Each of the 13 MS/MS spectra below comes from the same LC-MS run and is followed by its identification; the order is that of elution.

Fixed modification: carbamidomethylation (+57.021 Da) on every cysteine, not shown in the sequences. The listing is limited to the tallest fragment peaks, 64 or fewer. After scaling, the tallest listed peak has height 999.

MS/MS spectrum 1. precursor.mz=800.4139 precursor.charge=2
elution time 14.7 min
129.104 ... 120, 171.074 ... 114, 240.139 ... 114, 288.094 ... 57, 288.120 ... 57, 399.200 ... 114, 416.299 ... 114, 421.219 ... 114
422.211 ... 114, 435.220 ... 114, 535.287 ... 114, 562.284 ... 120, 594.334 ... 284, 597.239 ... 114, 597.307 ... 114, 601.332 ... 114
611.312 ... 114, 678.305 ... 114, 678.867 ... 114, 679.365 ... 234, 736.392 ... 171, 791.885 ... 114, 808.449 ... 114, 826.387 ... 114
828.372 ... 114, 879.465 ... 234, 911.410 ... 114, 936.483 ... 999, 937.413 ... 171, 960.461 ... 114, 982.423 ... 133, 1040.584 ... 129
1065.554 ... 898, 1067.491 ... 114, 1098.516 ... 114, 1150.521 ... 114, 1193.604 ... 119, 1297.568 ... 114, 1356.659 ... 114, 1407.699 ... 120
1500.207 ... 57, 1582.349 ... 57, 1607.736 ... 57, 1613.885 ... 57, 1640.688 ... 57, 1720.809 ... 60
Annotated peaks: 129.104 is a2+, 535.287 is b5+, 594.334 is y5+, 597.307 is y11++, 791.885 is p-NH3++, 879.465 is y8+, 936.483 is y9+, 1150.521 is b12+, 1193.604 is y11+, 1356.659 is y12+
Possible identities:
1. GVSYKEGGVESGFRK [strong]
Molecular formula: C70H110N20O23

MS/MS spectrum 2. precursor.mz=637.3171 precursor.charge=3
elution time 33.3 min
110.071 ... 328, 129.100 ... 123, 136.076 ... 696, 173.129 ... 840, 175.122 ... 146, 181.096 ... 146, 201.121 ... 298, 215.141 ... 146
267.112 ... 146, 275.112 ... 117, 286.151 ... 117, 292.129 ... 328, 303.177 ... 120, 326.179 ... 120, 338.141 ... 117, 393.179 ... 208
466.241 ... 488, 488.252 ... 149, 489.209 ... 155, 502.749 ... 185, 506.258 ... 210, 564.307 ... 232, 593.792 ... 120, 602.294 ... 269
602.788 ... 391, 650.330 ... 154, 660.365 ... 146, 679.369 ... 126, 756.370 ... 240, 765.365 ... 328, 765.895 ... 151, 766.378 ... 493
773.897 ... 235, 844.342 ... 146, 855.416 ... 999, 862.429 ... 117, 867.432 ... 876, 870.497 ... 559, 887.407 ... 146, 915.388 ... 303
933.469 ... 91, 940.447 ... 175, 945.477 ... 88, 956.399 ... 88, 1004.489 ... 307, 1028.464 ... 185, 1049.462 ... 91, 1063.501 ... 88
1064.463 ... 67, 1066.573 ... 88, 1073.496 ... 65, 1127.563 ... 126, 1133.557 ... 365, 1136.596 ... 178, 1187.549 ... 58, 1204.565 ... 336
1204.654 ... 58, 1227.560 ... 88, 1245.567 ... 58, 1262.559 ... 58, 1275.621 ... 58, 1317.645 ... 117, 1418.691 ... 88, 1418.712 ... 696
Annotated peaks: 110.071 is H immonium, 136.076 is Y immonium, 173.129 is a2+, 175.122 is y1+, 201.121 is b2+, 286.151 is y2-NH3+, 292.129 is int. YQ, 303.177 is y2+, 393.179 is int. YQT, 466.241 is y3+, 502.749 is y8++, 506.258 is int. LYQT, 593.792 is y10-H2O++, 602.788 is y10++, 650.330 is y11-H2O++, 765.365 is y13-NH3++, 766.378 is y6+, 773.897 is y13++, 855.416 is y14++, 867.432 is y7+, 1004.489 is y8+, 1187.549 is y10-NH3+, 1204.565 is y10+, 1317.645 is y11+, 1418.712 is y12+
Possible identities:
1. SLYQTIAEHTKGDYQR [very strong]
Molecular formula: C83H128N24O28

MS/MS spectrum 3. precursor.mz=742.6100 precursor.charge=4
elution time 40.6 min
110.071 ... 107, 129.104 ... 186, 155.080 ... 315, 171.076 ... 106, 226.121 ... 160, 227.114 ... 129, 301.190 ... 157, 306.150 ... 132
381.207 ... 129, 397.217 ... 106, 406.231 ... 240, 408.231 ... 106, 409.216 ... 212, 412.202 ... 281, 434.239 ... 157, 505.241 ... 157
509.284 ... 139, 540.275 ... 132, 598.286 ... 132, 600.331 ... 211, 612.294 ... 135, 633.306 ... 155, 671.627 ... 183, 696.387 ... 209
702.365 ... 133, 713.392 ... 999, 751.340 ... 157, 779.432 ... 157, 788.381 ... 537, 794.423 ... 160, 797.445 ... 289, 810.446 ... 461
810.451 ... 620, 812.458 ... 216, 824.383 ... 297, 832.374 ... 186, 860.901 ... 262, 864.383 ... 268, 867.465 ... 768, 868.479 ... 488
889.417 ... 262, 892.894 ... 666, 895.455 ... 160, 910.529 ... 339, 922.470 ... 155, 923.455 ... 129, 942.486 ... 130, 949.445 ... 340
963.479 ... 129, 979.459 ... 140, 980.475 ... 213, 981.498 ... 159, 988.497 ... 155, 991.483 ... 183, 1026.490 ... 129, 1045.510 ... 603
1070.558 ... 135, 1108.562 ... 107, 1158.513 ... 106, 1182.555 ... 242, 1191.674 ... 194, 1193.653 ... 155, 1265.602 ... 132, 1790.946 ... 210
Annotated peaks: 110.071 is H immonium, 155.080 is b2-H2O+, 751.340 is y14++, 779.432 is b9-H2O+, 788.381 is y7+, 797.445 is b9+, 864.383 is y16++, 889.417 is y8+, 892.894 is y17++, 910.529 is b10+, 949.445 is y18++, 988.497 is y9+, 1045.510 is y10+, 1070.558 is b11+, 1182.555 is y11+, 1265.602 is y12-CH4SO+
Possible identities:
1. ATGKPVAATLCIGPEGDM[Oxidation]HGVTPGECAVR [strong]
Molecular formula: C123H203N37O42S3

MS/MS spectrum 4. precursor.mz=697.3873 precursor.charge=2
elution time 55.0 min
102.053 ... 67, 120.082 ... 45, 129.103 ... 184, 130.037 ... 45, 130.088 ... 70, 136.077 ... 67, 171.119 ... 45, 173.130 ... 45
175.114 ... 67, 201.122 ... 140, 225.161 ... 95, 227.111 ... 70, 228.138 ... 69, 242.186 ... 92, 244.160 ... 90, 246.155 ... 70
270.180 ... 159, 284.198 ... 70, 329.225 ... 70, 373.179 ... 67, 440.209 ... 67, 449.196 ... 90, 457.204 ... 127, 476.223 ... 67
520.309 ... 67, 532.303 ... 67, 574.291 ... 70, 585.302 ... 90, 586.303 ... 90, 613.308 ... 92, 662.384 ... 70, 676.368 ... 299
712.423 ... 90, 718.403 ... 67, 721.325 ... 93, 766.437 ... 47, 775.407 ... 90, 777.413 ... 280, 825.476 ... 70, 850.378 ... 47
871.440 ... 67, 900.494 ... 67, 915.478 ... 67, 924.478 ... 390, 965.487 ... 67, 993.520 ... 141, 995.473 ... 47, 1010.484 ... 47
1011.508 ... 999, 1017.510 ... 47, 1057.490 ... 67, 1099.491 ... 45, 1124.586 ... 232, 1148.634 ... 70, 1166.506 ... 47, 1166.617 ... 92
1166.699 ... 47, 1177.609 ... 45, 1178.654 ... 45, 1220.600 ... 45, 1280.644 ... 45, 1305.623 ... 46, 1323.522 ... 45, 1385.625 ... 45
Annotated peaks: 120.082 is F immonium, 129.103 is a2+, 130.088 is y1-NH3+, 201.122 is int. LS, 242.186 is a3+, 270.180 is b3+, 284.198 is int. GLL, 532.303 is y5+, 676.368 is y7+, 718.403 is b7+, 777.413 is y8+, 924.478 is y9+, 993.520 is y10-H2O+, 1011.508 is y10+, 1124.586 is y11+
Possible identities:
1. VGLLSFTGSTQVGK [strong]
Molecular formula: C62H104N16O20

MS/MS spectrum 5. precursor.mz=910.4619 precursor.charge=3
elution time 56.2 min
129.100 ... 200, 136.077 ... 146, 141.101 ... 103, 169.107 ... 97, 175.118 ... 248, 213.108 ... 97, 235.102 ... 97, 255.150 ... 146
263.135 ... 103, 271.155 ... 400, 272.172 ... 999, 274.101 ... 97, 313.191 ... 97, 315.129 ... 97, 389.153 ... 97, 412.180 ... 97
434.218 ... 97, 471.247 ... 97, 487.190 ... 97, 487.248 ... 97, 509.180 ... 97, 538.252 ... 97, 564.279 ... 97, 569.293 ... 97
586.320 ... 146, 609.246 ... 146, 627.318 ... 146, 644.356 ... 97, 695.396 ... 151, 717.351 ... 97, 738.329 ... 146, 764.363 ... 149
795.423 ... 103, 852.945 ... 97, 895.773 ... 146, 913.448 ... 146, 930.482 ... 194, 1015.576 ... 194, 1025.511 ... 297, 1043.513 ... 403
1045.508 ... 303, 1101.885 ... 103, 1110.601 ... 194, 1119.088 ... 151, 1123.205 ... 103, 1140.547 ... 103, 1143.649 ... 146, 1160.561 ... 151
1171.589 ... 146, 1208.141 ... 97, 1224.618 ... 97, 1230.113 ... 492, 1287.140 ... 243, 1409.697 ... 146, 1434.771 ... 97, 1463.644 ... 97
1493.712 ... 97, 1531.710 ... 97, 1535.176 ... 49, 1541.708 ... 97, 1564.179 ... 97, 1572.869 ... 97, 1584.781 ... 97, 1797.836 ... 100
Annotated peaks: 136.077 is b3++, 175.118 is y1+, 271.155 is b3+, 564.279 is y6+, 586.320 is b12++, 627.318 is b6-NH3+, 644.356 is b6+, 795.423 is b15++, 852.945 is b16++, 913.448 is b10-NH3+, 930.482 is b10+, 1025.511 is y10+, 1043.513 is y20++, 1119.088 is b21++, 1140.547 is y11+, 1230.113 is y23++, 1541.708 is y14-NH3+
Possible identities:
1. GGRPLYTGAGLQYVRDNVFTASSGSR [strong]
Molecular formula: C118H185N37O38

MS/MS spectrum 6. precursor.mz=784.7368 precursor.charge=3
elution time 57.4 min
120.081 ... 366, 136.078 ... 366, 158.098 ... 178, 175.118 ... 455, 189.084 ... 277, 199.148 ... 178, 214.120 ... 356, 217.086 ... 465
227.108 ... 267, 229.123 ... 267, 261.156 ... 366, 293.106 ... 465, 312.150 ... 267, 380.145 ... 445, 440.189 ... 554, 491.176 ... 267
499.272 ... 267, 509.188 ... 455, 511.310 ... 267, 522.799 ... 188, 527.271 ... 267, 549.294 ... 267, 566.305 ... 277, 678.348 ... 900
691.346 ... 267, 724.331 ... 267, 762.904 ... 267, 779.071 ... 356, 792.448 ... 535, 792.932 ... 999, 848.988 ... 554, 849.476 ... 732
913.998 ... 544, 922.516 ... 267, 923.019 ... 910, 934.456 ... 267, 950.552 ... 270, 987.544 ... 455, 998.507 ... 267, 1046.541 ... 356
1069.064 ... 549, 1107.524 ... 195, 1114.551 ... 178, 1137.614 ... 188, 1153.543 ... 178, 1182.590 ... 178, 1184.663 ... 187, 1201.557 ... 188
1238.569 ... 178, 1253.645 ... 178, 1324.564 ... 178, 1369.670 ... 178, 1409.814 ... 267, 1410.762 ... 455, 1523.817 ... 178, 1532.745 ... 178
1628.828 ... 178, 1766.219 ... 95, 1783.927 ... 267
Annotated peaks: 120.081 is F immonium, 136.078 is Y immonium, 175.118 is y1+, 189.084 is a2+, 217.086 is b2+, 380.145 is b3+, 440.189 is int. YEF, 491.176 is b4-H2O+, 509.188 is b4+, 779.071 is p-NH3+++, 792.448 is y13++, 848.988 is y14++, 913.998 is y15-NH3++, 922.516 is y15++, 1409.814 is y11+
Possible identities:
1. SEYEFLSSQDLEQLRPVRR [strong]
Molecular formula: C102H162N30O34

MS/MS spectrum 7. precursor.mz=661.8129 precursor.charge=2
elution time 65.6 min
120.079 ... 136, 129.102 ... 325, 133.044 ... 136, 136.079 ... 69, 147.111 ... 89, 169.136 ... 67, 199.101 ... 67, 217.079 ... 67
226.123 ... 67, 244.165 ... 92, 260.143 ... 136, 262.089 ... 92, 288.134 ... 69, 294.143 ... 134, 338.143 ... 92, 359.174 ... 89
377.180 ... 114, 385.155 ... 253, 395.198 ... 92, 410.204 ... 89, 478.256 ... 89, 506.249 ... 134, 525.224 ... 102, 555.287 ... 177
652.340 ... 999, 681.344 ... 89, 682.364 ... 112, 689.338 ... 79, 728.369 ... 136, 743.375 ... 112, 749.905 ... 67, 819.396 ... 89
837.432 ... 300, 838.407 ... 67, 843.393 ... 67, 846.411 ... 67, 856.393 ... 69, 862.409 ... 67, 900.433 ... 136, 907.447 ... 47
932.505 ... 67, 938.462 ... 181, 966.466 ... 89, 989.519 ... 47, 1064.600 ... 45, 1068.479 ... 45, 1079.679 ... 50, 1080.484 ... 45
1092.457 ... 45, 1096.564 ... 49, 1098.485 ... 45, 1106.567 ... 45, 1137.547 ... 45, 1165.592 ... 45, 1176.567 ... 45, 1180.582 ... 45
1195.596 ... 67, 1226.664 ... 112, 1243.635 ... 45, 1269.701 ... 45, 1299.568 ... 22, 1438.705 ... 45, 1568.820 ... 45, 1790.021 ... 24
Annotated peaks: 120.079 is F immonium, 129.102 is y1-H2O+, 147.111 is y1+, 385.155 is b3+, 555.287 is y5+, 652.340 is y6+, 837.432 is y8+, 938.462 is y9+, 1080.484 is y10-H2O+, 1098.485 is y10+
Possible identities:
1. [Gln->pyro-Glu]-QLCTGQPGFGFK [very strong]
Molecular formula: C60H87N15O17S | Source protein: Peptidyl-prolyl cis-trans isomerase (LOC122138260, A0A8C1JG89) | Species: Cyprinus carpio

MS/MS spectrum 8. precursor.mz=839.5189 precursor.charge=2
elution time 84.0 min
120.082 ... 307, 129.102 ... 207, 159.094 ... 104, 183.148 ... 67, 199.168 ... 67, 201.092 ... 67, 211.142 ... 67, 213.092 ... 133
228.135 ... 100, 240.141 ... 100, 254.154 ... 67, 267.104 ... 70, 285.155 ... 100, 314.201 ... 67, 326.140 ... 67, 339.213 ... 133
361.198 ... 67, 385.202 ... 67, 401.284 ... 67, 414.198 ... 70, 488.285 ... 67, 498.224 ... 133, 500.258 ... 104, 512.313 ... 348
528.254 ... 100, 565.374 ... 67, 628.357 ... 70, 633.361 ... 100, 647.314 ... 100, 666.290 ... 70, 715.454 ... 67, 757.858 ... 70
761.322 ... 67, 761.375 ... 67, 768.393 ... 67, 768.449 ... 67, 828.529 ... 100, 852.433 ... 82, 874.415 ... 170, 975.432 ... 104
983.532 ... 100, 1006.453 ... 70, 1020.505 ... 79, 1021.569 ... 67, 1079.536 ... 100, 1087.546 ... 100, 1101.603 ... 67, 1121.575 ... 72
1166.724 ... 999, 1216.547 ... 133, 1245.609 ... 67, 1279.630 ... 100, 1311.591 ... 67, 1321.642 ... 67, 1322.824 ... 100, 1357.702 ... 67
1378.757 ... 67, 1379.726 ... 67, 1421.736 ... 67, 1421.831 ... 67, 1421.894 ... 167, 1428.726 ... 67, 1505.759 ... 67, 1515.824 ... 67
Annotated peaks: 285.155 is int. QVG, 512.313 is b5+, 565.374 is int. PQILI, 715.454 is y7+, 828.529 is y8+, 1166.724 is y11+, 1322.824 is y13+, 1421.894 is y14+
Possible identities:
1. KQVGVPQILILLSGGR [strong]
Molecular formula: C76H136N22O20

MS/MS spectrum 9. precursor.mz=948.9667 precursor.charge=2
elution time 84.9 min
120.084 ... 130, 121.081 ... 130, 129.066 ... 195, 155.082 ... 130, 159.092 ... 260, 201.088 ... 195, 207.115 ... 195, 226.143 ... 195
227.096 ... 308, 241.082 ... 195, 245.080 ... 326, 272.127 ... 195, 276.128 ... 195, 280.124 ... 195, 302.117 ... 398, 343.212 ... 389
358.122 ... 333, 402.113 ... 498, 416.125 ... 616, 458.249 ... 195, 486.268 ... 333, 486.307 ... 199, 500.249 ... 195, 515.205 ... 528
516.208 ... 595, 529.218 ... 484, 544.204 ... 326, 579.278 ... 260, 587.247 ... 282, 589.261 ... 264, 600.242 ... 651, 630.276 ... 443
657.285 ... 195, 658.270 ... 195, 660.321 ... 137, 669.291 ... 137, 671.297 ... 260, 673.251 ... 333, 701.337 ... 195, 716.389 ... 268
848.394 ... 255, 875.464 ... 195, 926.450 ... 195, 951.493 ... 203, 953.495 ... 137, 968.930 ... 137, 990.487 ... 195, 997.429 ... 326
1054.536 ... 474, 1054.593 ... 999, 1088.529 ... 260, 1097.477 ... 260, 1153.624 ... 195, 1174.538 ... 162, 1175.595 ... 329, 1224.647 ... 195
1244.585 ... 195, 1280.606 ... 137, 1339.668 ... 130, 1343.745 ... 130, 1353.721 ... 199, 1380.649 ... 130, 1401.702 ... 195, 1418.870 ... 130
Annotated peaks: 159.092 is W immonium, 358.122 is b3+, 516.208 is a4+, 544.204 is b4+, 673.251 is b5+, 716.389 is y6+, 1054.593 is y10+, 1153.624 is y11+, 1353.721 is y13+
Possible identities:
1. [Acetyl]-AEDWEAVPAVAETPEIK [strong]
Molecular formula: C85H129N19O30

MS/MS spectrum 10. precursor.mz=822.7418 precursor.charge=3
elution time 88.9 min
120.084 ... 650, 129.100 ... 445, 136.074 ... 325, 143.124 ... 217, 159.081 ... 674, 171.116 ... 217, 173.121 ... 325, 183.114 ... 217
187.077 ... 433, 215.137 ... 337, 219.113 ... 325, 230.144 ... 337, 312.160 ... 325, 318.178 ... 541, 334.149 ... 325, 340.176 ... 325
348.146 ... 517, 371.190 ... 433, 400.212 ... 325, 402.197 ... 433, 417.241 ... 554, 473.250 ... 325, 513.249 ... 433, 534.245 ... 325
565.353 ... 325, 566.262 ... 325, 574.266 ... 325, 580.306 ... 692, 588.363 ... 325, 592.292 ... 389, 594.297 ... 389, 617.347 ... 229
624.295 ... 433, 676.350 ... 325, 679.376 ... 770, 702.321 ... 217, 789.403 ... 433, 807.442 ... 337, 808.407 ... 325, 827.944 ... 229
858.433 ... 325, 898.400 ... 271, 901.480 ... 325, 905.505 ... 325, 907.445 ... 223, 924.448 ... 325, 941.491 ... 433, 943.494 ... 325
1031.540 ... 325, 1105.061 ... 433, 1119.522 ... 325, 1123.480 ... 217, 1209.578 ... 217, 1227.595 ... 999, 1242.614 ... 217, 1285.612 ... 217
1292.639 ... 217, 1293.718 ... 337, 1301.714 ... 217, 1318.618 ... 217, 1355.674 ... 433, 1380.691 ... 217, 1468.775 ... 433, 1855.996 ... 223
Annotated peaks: 136.074 is Y immonium, 318.178 is y3+, 400.212 is y4-NH3+, 402.197 is int. KSEG, 417.241 is y4+, 580.306 is y5+, 679.376 is y6+, 807.442 is y7+, 827.944 is y15++, 901.480 is y16++, 1031.540 is y18++, 1105.061 is y19++, 1209.578 is y11-H2O+, 1227.595 is y11+, 1355.674 is y12+, 1468.775 is y13+
Possible identities:
1. GEAFEMFSVIKSEGFQVYVNGK [very strong]
Molecular formula: C113H168N26O34S | Source protein: Uncharacterized protein lgals4 isoform X3 (lgals4, A0A9R0BDJ3) | Species: Cyprinus carpio

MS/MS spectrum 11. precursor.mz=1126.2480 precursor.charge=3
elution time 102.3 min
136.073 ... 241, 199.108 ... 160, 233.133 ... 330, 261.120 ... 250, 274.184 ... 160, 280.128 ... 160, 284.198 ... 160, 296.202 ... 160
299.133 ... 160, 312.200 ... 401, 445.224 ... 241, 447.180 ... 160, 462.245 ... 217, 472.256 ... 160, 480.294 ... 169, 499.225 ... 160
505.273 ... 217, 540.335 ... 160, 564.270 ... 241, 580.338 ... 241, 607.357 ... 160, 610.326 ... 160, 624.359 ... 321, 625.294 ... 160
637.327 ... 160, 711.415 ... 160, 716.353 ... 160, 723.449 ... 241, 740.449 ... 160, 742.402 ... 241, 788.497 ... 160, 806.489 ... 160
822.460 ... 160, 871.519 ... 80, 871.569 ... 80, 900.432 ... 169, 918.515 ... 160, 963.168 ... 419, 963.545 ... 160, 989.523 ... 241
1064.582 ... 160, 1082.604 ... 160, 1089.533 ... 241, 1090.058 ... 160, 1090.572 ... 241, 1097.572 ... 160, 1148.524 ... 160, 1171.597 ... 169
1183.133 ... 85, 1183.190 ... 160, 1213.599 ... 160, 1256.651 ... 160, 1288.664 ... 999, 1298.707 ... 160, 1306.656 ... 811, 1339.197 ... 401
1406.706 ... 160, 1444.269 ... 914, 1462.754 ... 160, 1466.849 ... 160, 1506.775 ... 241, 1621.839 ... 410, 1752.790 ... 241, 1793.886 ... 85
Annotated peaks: 136.073 is Y immonium, 274.184 is y2+, 299.133 is int. PNS, 610.326 is y11++, 918.515 is y8+, 989.523 is y9+, 1090.058 is y20++, 1090.572 is y10+, 1183.133 is y22++, 1288.664 is y24++, 1306.656 is y12+, 1339.197 is y25++, 1444.269 is y27++, 1506.775 is y14+
Possible identities:
1. SAAPYPLTPNSVLIVTMDTVSETANDSKLSVR [strong]
Molecular formula: C146H242N38O51S

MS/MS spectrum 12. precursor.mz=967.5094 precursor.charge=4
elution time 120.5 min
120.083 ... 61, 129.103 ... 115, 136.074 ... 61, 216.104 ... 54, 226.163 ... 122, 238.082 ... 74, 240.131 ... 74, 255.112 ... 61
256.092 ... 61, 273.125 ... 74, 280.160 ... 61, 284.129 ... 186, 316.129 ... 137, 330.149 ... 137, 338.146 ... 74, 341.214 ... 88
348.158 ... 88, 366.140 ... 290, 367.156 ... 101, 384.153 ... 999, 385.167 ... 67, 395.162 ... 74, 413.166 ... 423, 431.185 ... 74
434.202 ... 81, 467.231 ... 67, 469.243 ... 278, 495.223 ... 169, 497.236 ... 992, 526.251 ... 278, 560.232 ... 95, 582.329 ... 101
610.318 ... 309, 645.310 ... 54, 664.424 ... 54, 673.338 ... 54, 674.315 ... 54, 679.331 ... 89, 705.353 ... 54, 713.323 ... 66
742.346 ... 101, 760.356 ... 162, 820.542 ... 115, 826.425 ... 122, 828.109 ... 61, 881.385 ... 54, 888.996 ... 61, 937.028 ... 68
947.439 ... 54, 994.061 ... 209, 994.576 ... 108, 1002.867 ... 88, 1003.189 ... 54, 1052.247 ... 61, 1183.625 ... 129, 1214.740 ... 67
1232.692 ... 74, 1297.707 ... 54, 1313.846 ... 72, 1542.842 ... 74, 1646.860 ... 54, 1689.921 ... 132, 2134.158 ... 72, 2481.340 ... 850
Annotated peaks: 120.083 is F immonium, 136.074 is Y immonium, 255.112 is b3-H2O+, 256.092 is b3-NH3+, 341.214 is y3+, 348.158 is int. PSY, 384.153 is b4-NH3+, 413.166 is int. PGEE, 495.223 is int. PSYF, 497.236 is b5-NH3+, 526.251 is int. PGEEI, 610.318 is b6-NH3+, 674.315 is int. PLSFND, 820.542 is y7+, 888.996 is y16++, 937.028 is y17-NH3++, 994.061 is y18++, 1002.867 is y27+++, 1183.625 is y21-H2O++, 1214.740 is y11+, 1297.707 is y23++, 1689.921 is y15+, 2134.158 is y19+, 2481.340 is y22+
Possible identities:
1. QGSQLISFPGEEIPSYFPLSFNDVASHVRPLLPKP [strong]
Molecular formula: C180H272N44O51

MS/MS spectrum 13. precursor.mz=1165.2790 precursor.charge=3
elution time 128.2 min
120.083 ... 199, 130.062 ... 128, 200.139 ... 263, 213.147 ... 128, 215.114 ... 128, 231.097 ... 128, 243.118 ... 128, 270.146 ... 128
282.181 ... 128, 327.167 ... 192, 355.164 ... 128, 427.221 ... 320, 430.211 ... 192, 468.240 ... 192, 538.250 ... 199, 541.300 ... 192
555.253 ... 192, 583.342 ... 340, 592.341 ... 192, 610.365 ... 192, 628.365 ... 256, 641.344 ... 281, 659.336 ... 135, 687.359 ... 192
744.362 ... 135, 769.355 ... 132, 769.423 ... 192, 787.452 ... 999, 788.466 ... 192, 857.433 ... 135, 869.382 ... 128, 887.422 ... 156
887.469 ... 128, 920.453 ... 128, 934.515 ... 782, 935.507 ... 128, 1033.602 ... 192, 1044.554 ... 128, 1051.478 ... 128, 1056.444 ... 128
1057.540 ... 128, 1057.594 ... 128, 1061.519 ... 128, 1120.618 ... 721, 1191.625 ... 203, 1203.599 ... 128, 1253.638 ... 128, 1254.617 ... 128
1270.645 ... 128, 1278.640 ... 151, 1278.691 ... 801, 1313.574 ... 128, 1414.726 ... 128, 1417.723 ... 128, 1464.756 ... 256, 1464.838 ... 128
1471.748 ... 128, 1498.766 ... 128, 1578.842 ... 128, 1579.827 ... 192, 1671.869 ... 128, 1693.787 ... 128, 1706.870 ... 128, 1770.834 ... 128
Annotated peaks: 120.083 is F immonium, 270.146 is b3-H2O+, 610.365 is b6-H2O+, 628.365 is b6+, 641.344 is int. PTEVIT, 787.452 is y7+, 934.515 is y8+, 1033.602 is y9+, 1057.540 is b11+, 1120.618 is y10+, 1253.638 is b13-NH3+, 1270.645 is b13+, 1278.691 is y12+, 1464.756 is y13+, 1578.842 is y14+, 1706.870 is y15+
Possible identities:
1. VSTLNISGDVAVNLSGFLQNWSASVFPTEVITK [strong]
Molecular formula: C158H249N39O50 | Source protein: Uncharacterized protein lgals4 isoform X3 (lgals4, A0A9R0BDJ3) | Species: Cyprinus carpio

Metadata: Taxon: Cyprinus carpio. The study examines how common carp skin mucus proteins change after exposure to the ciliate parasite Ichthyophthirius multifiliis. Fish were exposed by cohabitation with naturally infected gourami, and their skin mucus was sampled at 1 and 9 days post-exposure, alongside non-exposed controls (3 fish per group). The sample: material: skin mucus; treatment: non-exposed control; group: non-exposed control. The digesting enzyme was trypsin. Acquisition instrument: TripleTOF 5600.